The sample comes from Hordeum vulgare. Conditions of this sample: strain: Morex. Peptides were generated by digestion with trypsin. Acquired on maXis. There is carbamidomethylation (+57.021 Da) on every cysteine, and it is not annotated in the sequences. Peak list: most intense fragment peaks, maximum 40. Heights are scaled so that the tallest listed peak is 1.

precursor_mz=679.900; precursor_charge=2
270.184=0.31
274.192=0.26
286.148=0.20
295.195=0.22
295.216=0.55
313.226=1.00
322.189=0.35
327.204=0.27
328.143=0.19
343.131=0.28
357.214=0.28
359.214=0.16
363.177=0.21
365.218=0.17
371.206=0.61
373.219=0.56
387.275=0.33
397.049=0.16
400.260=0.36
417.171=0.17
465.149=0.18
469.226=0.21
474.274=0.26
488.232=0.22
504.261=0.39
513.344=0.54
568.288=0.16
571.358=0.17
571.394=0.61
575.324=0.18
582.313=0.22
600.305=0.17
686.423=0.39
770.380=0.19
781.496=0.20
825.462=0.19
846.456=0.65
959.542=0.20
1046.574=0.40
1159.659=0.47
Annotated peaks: 274.192 = y(2); 387.275 = y(3); 571.394 = y(5); 686.423 = y(6); 846.456 = y(7); 959.542 = y(8); 1046.574 = y(9); 1159.659 = y(10); 313.226 = b(3); 400.260 = b(4); 513.344 = b(5); 295.216 = b(3)-H2O
Suggested sequence: AKISLCDALIVR - 0.99
PTMs: only the fixed ones; Formula: C59H107N17O17S; Theoretical neutral mass: 1357.7752 Da; Explained intensity: 45%; Cleavages seen: 8 of 11; From protein: D-3-phosphoglycerate dehydrogenase (LOC123428120, F2D807); Protein positions: 111-122; Measured neutral mass: 1357.785 Da